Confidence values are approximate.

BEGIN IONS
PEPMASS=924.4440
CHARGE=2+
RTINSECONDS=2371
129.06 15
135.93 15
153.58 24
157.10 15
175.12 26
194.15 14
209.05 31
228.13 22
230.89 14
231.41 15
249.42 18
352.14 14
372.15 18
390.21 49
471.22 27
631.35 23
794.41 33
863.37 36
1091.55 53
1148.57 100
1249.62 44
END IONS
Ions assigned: 175.12 y1+ | 390.21 y3+ | 631.35 y5+ | 794.41 y6+ | 1091.55 y9+ | 1148.57 y10+ | 1249.62 y11+ | 157.10 b2+ | 228.13 b3+ | 471.22 b5+ | 129.06 internal GA | 372.15 internal ENQ
Suggested sequence: VGAENQTGPAEYQISQR
Confidence in the match: high
Other contenders: none in contention
Calculated mass: 1846.8810 Da
Precursor mass error: -4.1 ppm
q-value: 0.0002
Protein: Pup deamidase/depupylase (dop, A0A0K2GGI6)
Position in protein: 192-208
Neutral mass: 1846.873 Da
Stretches of unproven order: V1-G2, E4-N5, P9-E11, Q13-I14, S15-Q16

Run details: Sampled organism(s): Nitrospira moscoviensis. Sample details: run type: fraction series; strain: M-1; genome: NZ_CP011801.1; material: cells; medium: NOB mineral salts medium with nitrite; setting: membrane bioreactor, steady state; extract: soluble protein fraction, high pH reversed-phase fractionated; fraction: high pH fraction 3. Peptides were generated by digestion with trypsin. The instrument was Q Exactive.